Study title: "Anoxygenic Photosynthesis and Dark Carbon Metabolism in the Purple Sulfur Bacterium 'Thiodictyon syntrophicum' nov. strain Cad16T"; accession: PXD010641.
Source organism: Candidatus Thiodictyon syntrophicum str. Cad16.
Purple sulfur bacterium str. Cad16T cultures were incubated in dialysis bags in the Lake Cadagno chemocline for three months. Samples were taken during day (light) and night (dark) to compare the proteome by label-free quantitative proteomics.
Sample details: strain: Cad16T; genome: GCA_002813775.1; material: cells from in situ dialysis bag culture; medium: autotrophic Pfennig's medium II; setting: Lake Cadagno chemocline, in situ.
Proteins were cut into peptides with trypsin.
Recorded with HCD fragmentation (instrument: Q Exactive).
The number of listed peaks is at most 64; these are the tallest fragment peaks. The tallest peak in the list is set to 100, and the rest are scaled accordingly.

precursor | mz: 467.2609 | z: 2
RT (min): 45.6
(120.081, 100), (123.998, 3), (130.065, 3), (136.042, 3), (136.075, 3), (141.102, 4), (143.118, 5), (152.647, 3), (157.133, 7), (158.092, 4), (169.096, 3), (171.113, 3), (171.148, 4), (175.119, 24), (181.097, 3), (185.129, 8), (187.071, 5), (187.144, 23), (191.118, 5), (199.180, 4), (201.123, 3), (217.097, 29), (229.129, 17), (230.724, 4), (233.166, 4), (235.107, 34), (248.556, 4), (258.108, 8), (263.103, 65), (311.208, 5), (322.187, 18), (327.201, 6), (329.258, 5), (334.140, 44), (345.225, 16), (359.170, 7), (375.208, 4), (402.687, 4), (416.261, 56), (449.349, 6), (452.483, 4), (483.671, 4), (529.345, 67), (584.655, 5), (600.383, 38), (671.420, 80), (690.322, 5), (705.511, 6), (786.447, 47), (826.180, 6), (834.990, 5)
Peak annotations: y1+ 175.12, y3+ 345.23, y4+ 416.26, y5+ 529.35, y6+ 600.38, y7+ 671.42, y8+ 786.45, b2+ 263.10, b3+ 334.14, y1-NH3+ 158.09, y2-NH3+ 229.13, a2+ 235.11, internal AV-CO 143.12, internal AL-CO 157.13, internal AV 171.11, internal AL 185.13, internal DA 187.07, internal DAA 258.11, internal AALA 327.20, F immonium 120.08
Possible peptides:
1) FDAALAVAR	0.99
Molecular formula: C42H68N12O12
Theoretical neutral mass: 932.5080 Da
Mass error: -0.8 ppm
Intensity explained: 77%
Protein match: Methionine synthase (THSYN_08520, A0A2K8U605)
Position in protein: 35-43
Taxon: Candidatus Thiodictyon
Order taken from the database: V7-A8